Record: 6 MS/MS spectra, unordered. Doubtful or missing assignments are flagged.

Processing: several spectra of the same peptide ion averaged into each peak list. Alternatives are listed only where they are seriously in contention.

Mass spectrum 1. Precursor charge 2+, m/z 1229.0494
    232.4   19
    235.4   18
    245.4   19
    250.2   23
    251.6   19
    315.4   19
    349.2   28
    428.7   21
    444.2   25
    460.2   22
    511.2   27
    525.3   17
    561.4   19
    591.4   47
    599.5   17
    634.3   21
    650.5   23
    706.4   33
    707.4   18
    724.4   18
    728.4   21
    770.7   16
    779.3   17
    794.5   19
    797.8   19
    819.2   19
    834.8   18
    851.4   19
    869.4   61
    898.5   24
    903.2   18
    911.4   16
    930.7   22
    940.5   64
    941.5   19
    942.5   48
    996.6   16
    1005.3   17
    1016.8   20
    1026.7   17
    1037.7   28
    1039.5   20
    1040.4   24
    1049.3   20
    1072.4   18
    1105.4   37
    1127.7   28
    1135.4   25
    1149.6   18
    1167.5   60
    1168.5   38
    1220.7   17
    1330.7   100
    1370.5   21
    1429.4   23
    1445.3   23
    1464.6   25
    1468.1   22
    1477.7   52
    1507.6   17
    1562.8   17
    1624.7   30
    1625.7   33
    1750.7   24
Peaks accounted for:
* 460.2 = y4
* 591.4 = y5 +M
* 706.4 = y6 +D
* 869.4 = y7 +Y
* 940.5 = y8 +A
* 1039.5 = y9 +V
* 1167.5 = y10 +Q
* 1330.7 = y11 +Y
* 1477.7 = y12 +F
* 1624.7 = y13 +F
* 1127.7 = b10
* 851.4 = y7-H2O
* 1149.6 = y10-H2O
* 599.5 = b6-H2O
* 707.4 = y6 isotope
* 941.5 = y8 isotope
* 1168.5 = y10 isotope
* 1625.7 = y13 isotope
Rank 1: SLEESADTFFYQVAYDMGIDR
Probability correct: 99%
Close rivals: none in contention
Mods: none

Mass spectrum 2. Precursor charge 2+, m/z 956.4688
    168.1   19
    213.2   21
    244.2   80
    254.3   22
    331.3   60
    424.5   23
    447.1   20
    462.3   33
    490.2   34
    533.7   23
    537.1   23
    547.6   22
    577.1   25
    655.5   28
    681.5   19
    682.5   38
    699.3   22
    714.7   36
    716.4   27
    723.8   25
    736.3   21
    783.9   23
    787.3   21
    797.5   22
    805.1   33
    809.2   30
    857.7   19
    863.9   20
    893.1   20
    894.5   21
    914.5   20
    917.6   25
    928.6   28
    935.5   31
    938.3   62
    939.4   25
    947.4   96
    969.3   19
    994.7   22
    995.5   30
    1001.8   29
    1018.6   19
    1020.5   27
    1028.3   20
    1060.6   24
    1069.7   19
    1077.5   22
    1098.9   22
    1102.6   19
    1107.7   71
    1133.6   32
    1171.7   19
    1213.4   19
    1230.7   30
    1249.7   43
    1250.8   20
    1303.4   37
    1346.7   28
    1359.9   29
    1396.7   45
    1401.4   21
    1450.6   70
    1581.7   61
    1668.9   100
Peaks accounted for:
* 331.3 = y3 +SPK
* 462.3 = y4 +M
* 577.1 = y5 +D
* 1018.6 = y9
* 1133.6 = y10 +D
* 1230.7 = y11 +P
* 1359.9 = y12 +E
* 1668.9 = y15 +PIV
* 682.5 = b6
* 894.5 = b8 +PD
* 1107.7 = b10 +NV
* 1450.6 = b13 +PMD
* 1581.7 = b14 +M
* 244.2 = y2 or b2
* 947.4 = prec-H2O++
Rank 1: SRPIVEPDNVPMDMSPK
Probability correct: 99%
Close rivals: none in contention
Mods: none

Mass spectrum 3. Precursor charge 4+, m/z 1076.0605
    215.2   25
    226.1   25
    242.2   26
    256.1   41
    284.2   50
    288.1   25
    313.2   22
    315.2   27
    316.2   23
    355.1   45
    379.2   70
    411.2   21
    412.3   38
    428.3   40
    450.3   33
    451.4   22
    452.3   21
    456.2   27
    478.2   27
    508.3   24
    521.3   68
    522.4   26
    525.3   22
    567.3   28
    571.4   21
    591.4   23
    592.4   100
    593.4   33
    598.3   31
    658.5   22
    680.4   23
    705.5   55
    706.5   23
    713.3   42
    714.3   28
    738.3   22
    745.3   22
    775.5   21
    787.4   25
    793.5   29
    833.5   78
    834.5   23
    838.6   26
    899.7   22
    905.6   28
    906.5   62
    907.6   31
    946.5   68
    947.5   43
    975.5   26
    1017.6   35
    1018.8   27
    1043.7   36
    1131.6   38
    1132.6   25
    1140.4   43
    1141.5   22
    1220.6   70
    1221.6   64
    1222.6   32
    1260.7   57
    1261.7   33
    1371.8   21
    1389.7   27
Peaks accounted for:
* 379.2 = y3 +GFR
* 450.3 = y4 +A
* 521.3 = y5 +A
* 592.4 = y6 +A
* 705.5 = y7 +L
* 833.5 = y8 +Q
* 946.5 = y9 +L
* 1017.6 = y10 +A
* 1131.6 = y11 +N
* 1260.7 = y12 +E
* 215.2 = b2 +TI
* 793.5 = b8
* 906.5 = b9 +I
* 1220.6 = b12 +SIN
* 838.6 = b17++
* 567.3 = b6-H2O
* 975.5 = b10-H2O
* 1371.8 = b14-NH3
* 288.1 = a3
* 745.3 = b15++ or y14++
* 522.4 = y5 isotope
* 593.4 = y6 isotope
* 706.5 = y7 isotope
* 834.5 = y8 isotope
* 907.6 = b9 isotope
* 947.5 = y9 isotope
* 1018.8 = y10 isotope
* 1132.6 = y11 isotope
* 1221.6 = b12 isotope
* 1261.7 = y12 isotope
Rank 1: TITPATHAISINPATGEQLSVLPWAGADDIENALQLAAAGFR
Probability correct: 90%
Close rivals: none in contention
Mods: none

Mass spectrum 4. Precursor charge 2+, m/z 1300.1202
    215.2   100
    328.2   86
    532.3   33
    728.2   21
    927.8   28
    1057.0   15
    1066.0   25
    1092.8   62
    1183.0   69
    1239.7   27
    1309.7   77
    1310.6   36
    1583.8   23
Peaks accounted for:
* 1092.8 = y10
* 927.8 = y17++
* 215.2 = b2 +TL
* 328.2 = b3 +L
* 728.2 = b7-H2O
Rank 1: TLLMGDDPSSVDLYSDVDDITISK
Probability correct: 60%
Close rivals: other [40%]

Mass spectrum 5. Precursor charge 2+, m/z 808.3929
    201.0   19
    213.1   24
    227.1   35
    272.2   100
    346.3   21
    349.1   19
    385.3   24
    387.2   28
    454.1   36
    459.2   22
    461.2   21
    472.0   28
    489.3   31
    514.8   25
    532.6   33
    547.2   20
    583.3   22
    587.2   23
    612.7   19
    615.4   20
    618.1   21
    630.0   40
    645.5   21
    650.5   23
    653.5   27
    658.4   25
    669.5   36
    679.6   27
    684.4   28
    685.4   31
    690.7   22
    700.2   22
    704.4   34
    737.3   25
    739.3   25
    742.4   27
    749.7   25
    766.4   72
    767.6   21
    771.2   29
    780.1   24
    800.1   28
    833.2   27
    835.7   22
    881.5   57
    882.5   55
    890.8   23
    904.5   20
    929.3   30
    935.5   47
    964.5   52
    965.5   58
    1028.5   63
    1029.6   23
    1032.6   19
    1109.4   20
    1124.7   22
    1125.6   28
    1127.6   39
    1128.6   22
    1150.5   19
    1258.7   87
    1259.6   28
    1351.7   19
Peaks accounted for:
* 272.2 = y2 +PR
* 385.3 = y3 +I
* 766.4 = y6 +SFF
* 881.5 = y7 +N(+0.98)
* 1028.5 = y8 +M(+15.99)
* 514.8 = y8++
* 1127.6 = y9 +V
* 201.0 = b2 +VT
* 489.3 = b5 +SNS
* 767.6 = y6 isotope
* 1029.6 = y8 isotope
* 1128.6 = y9 isotope
Rank 1: VTSNSVM(+15.99)N(+0.98)SFFIPR
Probability correct: 99%
Close rivals: none in contention
Mods: oxidation on M7 and deamidation on N8

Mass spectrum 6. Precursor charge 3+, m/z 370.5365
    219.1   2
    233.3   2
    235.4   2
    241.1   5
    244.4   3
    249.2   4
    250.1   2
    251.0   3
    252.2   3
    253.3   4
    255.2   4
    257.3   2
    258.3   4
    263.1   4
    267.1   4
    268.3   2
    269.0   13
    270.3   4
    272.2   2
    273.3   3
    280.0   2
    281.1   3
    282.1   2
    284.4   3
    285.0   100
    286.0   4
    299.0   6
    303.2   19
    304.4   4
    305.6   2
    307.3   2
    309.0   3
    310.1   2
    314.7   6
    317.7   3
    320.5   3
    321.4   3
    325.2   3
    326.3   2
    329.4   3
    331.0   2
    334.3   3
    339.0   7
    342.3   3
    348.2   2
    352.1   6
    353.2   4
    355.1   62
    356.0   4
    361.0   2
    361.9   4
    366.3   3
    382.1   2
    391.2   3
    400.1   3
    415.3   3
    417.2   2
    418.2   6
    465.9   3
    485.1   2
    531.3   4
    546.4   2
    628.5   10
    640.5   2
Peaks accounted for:
* 303.2 = y2 +QR
* 418.2 = y3 +D
* 285.0 = y2-H2O
Rank 1: YISSLKDQR
Probability correct: 90%
Close rivals: none in contention
Mods: none

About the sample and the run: The sample originates from Escherichia coli. Peptide fragmentation: HCD. Fragment tolerance: 0.5 m/z.